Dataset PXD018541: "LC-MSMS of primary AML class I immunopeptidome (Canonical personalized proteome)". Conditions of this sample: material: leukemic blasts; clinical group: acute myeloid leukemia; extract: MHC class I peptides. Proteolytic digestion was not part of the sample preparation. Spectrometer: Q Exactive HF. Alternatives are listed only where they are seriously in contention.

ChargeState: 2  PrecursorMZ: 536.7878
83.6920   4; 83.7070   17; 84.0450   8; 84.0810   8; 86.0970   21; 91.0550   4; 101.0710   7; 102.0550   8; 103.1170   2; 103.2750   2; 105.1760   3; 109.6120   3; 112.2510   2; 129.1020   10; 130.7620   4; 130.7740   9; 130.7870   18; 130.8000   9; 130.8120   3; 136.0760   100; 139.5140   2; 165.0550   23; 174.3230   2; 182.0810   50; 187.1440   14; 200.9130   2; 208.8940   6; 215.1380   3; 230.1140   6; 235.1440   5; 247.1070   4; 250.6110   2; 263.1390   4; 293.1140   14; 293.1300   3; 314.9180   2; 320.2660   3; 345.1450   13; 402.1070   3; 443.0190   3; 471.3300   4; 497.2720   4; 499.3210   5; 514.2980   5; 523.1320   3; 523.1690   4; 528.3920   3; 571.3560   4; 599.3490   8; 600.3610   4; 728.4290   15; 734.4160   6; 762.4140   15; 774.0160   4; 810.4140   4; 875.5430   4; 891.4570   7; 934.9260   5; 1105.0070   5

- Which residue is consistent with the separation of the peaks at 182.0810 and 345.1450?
  Between the peaks lies a gap of 163.0640, matching tyrosine (Y), for which the residue mass is 163.0633.

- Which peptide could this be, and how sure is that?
  TLKGVTQYY (very strong)

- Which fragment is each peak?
  84.0450  imm(Q-NH3)
84.0810  imm(K-NH3)
86.0970  imm(L/I)
101.0710  imm(Q)
136.0760  imm(Y)
182.0810  y1
187.1440  a2
215.1380  b2
230.1140  int. TQ
345.1450  y2
471.3300  a5
499.3210  b5
600.3610  b6
728.4290  b7

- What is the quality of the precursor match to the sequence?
  Calculated m/z: 536.7873; error: +0.9 ppm.

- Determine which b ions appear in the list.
  b2, b5, b6 and b7.

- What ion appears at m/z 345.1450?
  m/z 345.1450 is labelled y2, which refers to the last 2 residues (YY), charge 1+.